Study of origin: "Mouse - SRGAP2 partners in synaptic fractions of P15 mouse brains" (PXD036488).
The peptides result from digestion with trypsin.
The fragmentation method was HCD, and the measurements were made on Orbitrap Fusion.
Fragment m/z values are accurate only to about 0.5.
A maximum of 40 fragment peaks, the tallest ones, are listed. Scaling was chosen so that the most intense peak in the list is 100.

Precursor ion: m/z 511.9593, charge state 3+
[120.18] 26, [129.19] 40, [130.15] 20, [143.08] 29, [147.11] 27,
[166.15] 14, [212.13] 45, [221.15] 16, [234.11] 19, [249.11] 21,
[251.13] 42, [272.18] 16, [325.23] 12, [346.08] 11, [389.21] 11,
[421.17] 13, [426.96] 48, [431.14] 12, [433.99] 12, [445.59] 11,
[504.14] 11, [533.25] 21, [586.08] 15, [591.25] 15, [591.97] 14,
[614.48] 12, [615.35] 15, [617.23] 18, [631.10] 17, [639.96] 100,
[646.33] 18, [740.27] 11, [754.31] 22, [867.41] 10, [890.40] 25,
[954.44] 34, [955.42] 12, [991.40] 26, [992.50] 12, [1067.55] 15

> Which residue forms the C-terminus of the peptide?
Lysine, K.

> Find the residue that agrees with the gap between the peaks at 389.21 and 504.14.
The gap equals 114.93 and corresponds to aspartate (D), which has a residue mass of 115.03.

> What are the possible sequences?
AALPNLSLHLDLEK
Confidence in the match: almost certain, 99%

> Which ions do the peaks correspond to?
- 143.08: b2
- 147.11: y1
- 234.11: b5²⁺
- 325.23: b7-H2O²⁺ or a4
- 389.21: y3
- 426.96: y11³⁺
- 504.14: y4
- 591.25: y10²⁺
- 617.23: y5
- 639.96: y11²⁺
- 754.31: y6
- 867.41: y7
- 954.44: y8
- 955.42: y8 13C
- 1067.55: y9

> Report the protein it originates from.
Synaptotagmin-4 (Syt4, P40749), residues 85 to 98.

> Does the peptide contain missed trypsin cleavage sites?
It has none.

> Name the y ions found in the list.
y1, y3, y4, y5, y6, y7, y8, y9, y10 and y11.